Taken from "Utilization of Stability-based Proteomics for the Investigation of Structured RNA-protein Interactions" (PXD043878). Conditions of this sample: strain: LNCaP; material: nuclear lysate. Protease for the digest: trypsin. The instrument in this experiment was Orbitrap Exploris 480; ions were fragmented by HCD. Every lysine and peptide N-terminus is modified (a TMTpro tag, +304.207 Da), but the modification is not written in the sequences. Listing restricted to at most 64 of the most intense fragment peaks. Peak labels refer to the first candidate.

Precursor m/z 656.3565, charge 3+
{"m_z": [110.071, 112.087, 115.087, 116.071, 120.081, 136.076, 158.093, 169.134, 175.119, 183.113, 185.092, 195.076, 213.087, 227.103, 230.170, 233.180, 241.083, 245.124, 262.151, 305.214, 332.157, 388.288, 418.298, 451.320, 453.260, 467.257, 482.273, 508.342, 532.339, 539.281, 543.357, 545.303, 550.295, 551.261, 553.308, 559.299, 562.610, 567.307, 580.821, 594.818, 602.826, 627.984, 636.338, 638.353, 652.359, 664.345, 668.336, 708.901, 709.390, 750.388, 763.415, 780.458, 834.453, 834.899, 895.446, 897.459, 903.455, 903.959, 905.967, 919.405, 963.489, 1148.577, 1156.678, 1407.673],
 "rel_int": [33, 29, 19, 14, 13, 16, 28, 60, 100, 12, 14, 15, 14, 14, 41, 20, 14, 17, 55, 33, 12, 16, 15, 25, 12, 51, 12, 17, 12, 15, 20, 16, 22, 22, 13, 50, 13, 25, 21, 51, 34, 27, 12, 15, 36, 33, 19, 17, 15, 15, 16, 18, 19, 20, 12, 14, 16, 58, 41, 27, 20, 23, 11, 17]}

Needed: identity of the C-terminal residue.
Arginine, written R.

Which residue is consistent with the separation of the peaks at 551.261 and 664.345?
Gap of 113.084 observed, consistent with residue mass 113.084 for leucine or isoleucine (L/I).

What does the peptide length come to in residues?
Residue count: 15.

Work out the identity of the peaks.
ion	m/z
y1 +R	175.119
y2 +S	262.151
y5 +AMS	551.261
y6 +L	664.345
y7 +V	763.415
y8 +A	834.453
y9 +E	963.489
y11 +GQ	1148.577
y13 +MQ	1407.673
b7++	567.307
b8++ +A	602.826
b9++ +V	652.359
b10++ +L	708.901
y1-NH3	158.093
y2-NH3	245.124
y3-NH3	332.157
b2-NH3	543.357
R-NH3 immonium	112.087
intact tag	305.214

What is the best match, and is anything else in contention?
VRMQGQEAVLAMSSR, 0.99

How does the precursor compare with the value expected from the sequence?
Theoretical m/z = 656.3544, thus error = +3.2 ppm.